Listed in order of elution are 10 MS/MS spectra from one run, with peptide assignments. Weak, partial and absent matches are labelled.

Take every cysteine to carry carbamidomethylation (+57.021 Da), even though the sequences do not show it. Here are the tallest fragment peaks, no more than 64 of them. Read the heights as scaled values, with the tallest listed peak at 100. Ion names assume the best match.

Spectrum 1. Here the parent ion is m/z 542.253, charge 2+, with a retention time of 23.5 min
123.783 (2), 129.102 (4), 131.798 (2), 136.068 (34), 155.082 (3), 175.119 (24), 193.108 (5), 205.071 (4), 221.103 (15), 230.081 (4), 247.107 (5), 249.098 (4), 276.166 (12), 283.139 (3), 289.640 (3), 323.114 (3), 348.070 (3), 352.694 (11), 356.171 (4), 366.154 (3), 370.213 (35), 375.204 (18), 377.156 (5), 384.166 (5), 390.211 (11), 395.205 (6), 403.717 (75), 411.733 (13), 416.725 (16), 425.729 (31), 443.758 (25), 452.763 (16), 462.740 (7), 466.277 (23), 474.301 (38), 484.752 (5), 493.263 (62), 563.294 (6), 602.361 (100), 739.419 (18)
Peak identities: 175.119 y1 +R, 276.166 y2 +T, 474.301 y4 +VV, 602.361 y5 +Q, 739.419 y6 +H, 370.213 y6^2, 411.733 y7-H3PO4^2, 247.107 b2-H3PO4, 384.166 b3-H3PO4, 493.263 parent-H3PO4^2
Shortlist:
1) YT(+79.97)HQVVTR 98%

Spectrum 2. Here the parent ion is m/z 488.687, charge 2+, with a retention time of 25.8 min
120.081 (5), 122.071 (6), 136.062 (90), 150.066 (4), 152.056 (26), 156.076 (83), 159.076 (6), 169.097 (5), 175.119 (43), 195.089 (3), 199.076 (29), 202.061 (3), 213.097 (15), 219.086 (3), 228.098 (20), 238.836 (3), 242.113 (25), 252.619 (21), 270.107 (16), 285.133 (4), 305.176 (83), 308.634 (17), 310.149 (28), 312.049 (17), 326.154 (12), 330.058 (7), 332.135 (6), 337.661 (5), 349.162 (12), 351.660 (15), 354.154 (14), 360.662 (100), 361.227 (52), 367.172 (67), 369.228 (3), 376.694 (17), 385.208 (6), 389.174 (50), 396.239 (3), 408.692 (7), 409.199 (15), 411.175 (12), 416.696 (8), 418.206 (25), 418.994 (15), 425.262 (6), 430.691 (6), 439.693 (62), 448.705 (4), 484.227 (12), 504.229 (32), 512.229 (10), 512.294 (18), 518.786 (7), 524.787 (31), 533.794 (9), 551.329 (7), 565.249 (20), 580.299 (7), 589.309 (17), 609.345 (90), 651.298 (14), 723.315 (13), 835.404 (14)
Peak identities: 156.076 y1 +H, 213.097 y2 +G, 310.149 y3 +P, 367.172 y4 +G, 504.229 y5 +H, 252.619 y5^2, 651.298 y6 +F, 326.154 y6^2, 159.076 b2 +TG, 195.089 y2-H2O, 349.162 y4-H2O, 360.662 y7-H3PO4^2, 389.174 y8-H3PO4^2, 228.098 b3-H3PO4, 512.229 b5-H3PO4, 723.315 b8-H3PO4, 439.693 parent-H3PO4^2, 120.081 Imm-F
Shortlist:
1) TGS(+79.97)FHGPGH 99%

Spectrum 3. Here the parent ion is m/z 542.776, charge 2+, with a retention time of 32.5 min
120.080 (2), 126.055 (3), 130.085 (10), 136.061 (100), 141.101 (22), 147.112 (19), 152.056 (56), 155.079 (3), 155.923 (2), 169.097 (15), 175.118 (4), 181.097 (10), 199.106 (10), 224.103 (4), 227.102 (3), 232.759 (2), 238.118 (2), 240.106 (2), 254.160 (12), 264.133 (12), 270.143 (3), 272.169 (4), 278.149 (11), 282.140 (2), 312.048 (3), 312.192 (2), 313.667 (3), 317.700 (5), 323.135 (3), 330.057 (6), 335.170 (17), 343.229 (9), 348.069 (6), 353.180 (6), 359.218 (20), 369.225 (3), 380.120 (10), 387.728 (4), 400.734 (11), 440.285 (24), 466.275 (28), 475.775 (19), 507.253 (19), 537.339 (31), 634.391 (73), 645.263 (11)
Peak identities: 147.112 y1 +K, 343.229 y3 +PV, 440.285 y4 +P, 537.339 y5 +P, 634.391 y6 +P, 317.700 y6^2, 507.253 y9^2 +PTT(+79.97), 169.097 b2 +AP, 270.143 b3 +T, 645.263 b6 +T(+79.97)PP, 130.085 y1-NH3, 359.218 y7-H3PO4^2, 353.180 b4-H3PO4, 141.101 a2, 181.097 internal PT-H2O, 199.106 internal PT, 380.120 internal PTT(+79.97)
Shortlist:
1) APTT(+79.97)PPPPVK 98%

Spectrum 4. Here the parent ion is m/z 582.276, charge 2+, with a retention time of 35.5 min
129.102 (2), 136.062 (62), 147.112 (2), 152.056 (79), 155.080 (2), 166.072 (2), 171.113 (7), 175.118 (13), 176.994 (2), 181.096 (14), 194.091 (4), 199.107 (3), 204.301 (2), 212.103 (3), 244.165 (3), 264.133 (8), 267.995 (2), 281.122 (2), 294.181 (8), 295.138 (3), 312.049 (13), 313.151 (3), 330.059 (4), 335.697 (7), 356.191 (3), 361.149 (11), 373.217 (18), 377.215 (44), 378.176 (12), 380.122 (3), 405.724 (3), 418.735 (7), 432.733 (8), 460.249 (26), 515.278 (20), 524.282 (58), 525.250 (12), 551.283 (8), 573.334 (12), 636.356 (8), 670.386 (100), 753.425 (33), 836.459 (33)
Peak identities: 175.118 y1 +R, 373.217 y3 +PT, 460.249 y4 +S, 573.334 y5 +L, 670.386 y6 +P, 335.697 y6^2, 525.250 y9^2 +PTT(+79.97), 212.103 b3 +GGP, 313.151 b4 +T, 356.191 y3-NH3, 753.425 y7-H3PO4, 377.215 y7-H3PO4^2, 194.091 b3-H2O, 295.138 b4-H2O, 155.080 internal GP, 171.113 internal PT-CO, 181.096 internal PT-H2O, 199.107 internal PT, 380.122 internal PTT(+79.97)
Shortlist:
1) GGPTT(+79.97)PLSPTR 99%

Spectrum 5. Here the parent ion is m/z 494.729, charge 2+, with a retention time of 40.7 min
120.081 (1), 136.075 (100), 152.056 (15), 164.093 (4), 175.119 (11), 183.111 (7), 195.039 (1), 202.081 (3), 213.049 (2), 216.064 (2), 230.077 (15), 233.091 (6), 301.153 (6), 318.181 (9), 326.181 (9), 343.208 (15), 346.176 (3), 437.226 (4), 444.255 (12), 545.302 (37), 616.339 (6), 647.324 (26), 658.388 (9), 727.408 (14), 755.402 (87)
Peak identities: 175.119 y1 +R, 343.208 y3 +PA, 444.255 y4 +T, 545.302 y5 +T, 658.388 y6 +L, 326.181 y3-NH3, 727.408 y7-H3PO4, 233.091 b2-H3PO4, 346.176 b3-H3PO4, 136.075 Imm-Y
Shortlist:
1) YS(+79.97)LTTPAR 99%

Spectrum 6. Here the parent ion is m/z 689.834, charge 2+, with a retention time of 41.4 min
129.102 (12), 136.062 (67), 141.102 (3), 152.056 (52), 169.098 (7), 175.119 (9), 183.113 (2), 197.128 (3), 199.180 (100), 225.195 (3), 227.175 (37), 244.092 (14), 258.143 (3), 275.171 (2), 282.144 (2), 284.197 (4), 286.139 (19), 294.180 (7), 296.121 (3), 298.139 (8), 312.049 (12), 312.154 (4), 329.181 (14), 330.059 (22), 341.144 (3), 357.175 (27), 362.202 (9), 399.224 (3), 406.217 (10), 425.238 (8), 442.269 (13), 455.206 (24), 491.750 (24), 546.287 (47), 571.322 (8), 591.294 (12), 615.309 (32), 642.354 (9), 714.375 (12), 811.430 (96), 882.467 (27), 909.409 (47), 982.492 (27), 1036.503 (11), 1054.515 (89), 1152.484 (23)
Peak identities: 275.171 y2 +QK, 362.202 y3 +S, 546.287 y5 +PS, 909.409 y8 +PVS(+79.97), 455.206 y8^2, 1152.484 y11 +GDA, 227.175 b2 +LL, 284.197 b3 +G, 399.224 b4 +D, 129.102 y1-H2O, 258.143 y2-NH3, 615.309 y6-H3PO4, 714.375 y7-H3PO4, 811.430 y8-H3PO4, 406.217 y8-H3PO4^2, 882.467 y9-H3PO4, 1054.515 y11-H3PO4, 199.180 a2, 141.102 internal AP-CO, 169.098 internal AP, 197.128 internal PV, 244.092 internal GDA, 286.139 internal LGD, 341.144 internal GDAP, 357.175 internal LGDA
Shortlist:
1) LLGDAPVS(+79.97)PSSQK 99%

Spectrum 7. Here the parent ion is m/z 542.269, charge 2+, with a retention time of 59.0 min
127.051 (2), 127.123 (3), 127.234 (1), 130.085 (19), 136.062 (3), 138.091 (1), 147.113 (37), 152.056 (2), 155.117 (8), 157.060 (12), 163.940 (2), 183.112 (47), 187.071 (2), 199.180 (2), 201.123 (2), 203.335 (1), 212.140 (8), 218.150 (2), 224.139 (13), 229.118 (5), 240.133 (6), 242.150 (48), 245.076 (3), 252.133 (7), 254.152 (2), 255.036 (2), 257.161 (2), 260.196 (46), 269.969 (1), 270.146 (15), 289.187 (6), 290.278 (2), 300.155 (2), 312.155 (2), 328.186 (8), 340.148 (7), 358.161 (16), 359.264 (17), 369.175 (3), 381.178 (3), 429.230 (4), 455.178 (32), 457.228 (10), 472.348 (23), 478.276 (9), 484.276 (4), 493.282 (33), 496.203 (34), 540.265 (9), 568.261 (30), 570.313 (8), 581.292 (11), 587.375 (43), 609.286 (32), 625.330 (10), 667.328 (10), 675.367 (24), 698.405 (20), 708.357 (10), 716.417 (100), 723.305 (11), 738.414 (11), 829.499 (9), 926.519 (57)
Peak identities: 147.113 y1 +K, 260.196 y2 +L, 359.264 y3 +V, 472.348 y4 +L, 587.375 y5 +D, 716.417 y6 +E, 829.499 y7 +L, 255.036 b2 +SS(+79.97), 130.085 y1-NH3, 698.405 y6-H2O, 157.060 b2-H3PO4, 270.146 b3-H3PO4, 493.282 parent-H3PO4^2, 201.123 internal DL-CO, 229.118 internal DL, 245.076 internal ED, 328.186 internal DLV, 340.148 internal LED-H2O, 358.161 internal LED, 457.228 internal EDLV
Shortlist:
1) SS(+79.97)LEDLVLK 60%
2) S(+79.97)SLEDLVLK 35%
The peaks do not settle the modification site.

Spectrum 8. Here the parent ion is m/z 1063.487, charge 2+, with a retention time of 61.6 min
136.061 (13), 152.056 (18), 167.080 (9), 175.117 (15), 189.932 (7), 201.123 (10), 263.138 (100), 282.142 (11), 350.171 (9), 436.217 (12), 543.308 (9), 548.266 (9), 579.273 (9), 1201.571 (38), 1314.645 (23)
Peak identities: 263.138 y2 +PF, 350.171 y3 +S, 548.266 y5 +PT, 1201.571 b11, 1314.645 b12 +L, 282.142 b3-H2O, 201.123 a2
Shortlist:
1) EVAATEEDVTRLPS(+79.97)PTSPF 80%
2) EVAATEEDVTRLPSPTS(+79.97)PF 5%
The peaks do not settle the modification site.

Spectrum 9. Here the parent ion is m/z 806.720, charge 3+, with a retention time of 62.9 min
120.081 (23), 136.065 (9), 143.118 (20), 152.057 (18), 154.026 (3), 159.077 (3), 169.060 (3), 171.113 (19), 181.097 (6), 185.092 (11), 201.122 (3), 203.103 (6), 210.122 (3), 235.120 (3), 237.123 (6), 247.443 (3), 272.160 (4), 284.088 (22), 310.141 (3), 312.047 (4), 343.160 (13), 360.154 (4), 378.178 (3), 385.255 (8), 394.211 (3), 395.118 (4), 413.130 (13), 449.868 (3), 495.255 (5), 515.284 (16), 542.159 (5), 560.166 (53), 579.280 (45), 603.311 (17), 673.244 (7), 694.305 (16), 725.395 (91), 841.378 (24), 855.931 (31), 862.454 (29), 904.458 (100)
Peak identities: 385.255 y3 +PLR, 725.395 y7, 862.454 y8 +H, 855.931 y16^2, 904.458 y17^2 +P, 171.113 b2 +AV, 272.160 b3 +T, 143.118 a2, 159.077 internal TG, 185.092 internal TT-H2O, 201.122 internal VT, 203.103 internal TT, 235.120 internal HP, 310.141 internal PPD, 360.154 internal PDF, 120.081 Imm-F
Shortlist:
1) AVTTGT(+79.97)PPDFFSAALHPGGEPLR 60%
2) AVTT(+79.97)GTPPDFFSAALHPGGEPLR 25%
The peaks do not settle the modification site.

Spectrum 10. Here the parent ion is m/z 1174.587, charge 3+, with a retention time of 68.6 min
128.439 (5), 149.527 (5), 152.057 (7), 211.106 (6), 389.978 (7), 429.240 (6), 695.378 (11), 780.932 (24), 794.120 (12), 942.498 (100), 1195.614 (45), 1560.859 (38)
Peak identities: 1560.859 y14, 780.932 y14^2, 942.498 y17^2 +PPE, 1195.614 y23^2, 695.378 y12-NH3^2
Shortlist:
1) GGTLGGGTLGPPS(+79.97)PPGAPSPPEPGGEIELVFRPHPL 40%
2) GGTLGGGTLGPPSPPGAPS(+79.97)PPEPGGEIELVFRPHPL 5%
3) GGTLGGGT(+79.97)LGPPSPPGAPSPPEPGGEIELVFRPHPL 5%
4) GGT(+79.97)LGGGTLGPPSPPGAPSPPEPGGEIELVFRPHPL 5%
The peaks do not settle the modification site.

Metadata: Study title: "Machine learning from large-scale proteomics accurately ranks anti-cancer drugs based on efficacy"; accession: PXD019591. Sample species: Homo sapiens. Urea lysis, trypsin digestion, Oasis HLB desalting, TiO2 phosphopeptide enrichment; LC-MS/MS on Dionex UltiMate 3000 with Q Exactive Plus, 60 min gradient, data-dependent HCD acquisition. Recorded for this sample: material: cancer cell line. Proteins were subjected to digestion with trypsin. The instrument used was Q Exactive Plus.